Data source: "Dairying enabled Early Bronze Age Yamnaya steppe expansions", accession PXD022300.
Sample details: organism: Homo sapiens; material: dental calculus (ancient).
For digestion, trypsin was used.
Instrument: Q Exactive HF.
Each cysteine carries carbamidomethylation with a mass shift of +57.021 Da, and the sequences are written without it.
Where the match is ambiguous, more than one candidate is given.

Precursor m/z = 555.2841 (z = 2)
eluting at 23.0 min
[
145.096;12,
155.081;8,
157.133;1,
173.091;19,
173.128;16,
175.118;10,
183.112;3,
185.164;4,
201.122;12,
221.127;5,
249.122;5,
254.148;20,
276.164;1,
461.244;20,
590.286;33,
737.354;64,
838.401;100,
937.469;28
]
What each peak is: {"y1": 175.12, "y2": 276.16, "y4": 461.24, "y5": 590.29, "y6": 737.35, "y7": 838.40, "y8": 937.47, "b2": 173.09, "b2-H2O": 155.08, "b3-H2O": 254.15, "a2": 145.10, "int(TV-CO)": 173.13, "int(TV-H2O)": 183.11, "int(TV)": 201.12, "int(TF-CO)": 221.13, "int(TF)": 249.12}
Assignment: ATVTFENATR (99%)
Precursor mass error: +2.1 ppm; Matched intensity: 98%; Precursor neutral mass: 1108.554 Da